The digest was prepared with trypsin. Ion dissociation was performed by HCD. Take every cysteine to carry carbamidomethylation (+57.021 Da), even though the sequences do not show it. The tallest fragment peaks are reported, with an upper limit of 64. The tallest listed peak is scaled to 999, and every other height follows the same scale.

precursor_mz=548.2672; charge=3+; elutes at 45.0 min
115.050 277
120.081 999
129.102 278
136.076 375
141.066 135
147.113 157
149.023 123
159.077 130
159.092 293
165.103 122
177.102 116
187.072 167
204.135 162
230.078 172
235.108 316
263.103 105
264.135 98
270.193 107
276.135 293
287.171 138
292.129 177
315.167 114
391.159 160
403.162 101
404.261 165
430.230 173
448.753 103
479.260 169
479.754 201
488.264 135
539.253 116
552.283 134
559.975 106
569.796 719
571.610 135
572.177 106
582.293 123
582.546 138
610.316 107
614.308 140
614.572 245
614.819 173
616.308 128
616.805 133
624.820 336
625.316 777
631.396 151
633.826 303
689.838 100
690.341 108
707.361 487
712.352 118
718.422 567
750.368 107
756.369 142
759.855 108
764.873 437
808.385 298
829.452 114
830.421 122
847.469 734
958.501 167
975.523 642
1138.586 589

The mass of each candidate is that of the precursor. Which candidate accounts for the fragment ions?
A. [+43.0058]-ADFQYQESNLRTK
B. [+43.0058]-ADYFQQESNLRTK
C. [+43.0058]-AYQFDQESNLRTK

Best fit: A
Match counts for b and y ions: 13 for A, 11 for B and 9 for C.

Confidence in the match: very high, 99%
Matched peaks:
* 147.113 = y1
* 404.261 = y3
* 718.422 = y6
* 847.469 = y7
* 975.523 = y8
* 488.264 = y8²⁺
* 1138.586 = y9
* 569.796 = y9²⁺
* 633.826 = y10²⁺
* 707.361 = y11²⁺
* 764.873 = y12²⁺
* 115.050 = b1
* 230.078 = b2
* 129.102 = y1-H2O
* 829.452 = y7-H2O
* 958.501 = y8-NH3
* 479.260 = y8-H2O²⁺
* 479.754 = y8-NH3²⁺
* 624.820 = y10-H2O²⁺
* 625.316 = y10-NH3²⁺
* 235.108 = int. DF-CO
* 263.103 = int. DF
* 264.135 = int. QY-CO
* 270.193 = int. LR
* 276.135 = int. FQ
* 292.129 = int. QY
* 315.167 = int. SNL
* 391.159 = int. DFQ
* 120.081 = immonium F
* 136.076 = immonium Y